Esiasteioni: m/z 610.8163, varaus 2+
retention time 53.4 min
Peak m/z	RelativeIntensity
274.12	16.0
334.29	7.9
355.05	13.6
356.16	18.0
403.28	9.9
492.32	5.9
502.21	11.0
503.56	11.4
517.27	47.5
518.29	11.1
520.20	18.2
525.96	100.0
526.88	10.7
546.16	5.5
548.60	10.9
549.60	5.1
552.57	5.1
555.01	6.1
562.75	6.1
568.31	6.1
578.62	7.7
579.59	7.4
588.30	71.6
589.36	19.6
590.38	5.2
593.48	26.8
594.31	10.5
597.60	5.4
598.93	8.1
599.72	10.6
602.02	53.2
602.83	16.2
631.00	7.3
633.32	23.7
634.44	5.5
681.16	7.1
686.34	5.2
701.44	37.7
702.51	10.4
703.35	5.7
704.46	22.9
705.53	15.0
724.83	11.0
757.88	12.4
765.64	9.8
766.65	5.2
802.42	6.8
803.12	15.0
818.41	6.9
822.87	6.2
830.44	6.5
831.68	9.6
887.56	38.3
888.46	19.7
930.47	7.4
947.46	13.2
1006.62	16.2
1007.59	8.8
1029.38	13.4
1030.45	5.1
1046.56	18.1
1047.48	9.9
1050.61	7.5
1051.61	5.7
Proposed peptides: {"GLYGELANEVR": "99%"}
PTMs: none | Calculated monoisotopic mass: 1219.6197 Da | Mass error: -1.4 ppm | Matched intensity: 63% | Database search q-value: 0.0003 | Observed mass: 1219.618 Da
Fragment annotation: y2 = 274.12; b3 = 334.29; y3 = 403.28; a5 = 492.32; b5-H2O = 502.21; y4 = 517.27; y4 13C = 518.29; b5 = 520.20; y9++ = 525.96; y5 = 588.30; y5 13C = 589.36; precursor-H2O++ = 602.02; b6 = 633.32; b6 13C = 634.44; b7-H2O = 686.34; y6 = 701.44; y6 13C = 702.51; b7 = 704.46; b8 = 818.41; y7 = 830.44; y8 = 887.56; y8 13C = 888.46; b9-NH3 = 930.47; b9 = 947.46; b10 = 1046.56; b10 13C = 1047.48; y9 = 1050.61; y9 13C = 1051.61

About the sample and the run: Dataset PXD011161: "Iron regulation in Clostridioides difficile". The sample is from Clostridioides difficile 050-P50-2011. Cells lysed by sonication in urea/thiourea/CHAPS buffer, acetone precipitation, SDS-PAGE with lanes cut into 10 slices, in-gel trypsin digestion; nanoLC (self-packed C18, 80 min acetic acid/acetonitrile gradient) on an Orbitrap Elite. Cleaved with trypsin. Spectra from LTQ Orbitrap Elite, fragmentation method CID. Fragments were measured at unit resolution, so match them within 0.5 m/z.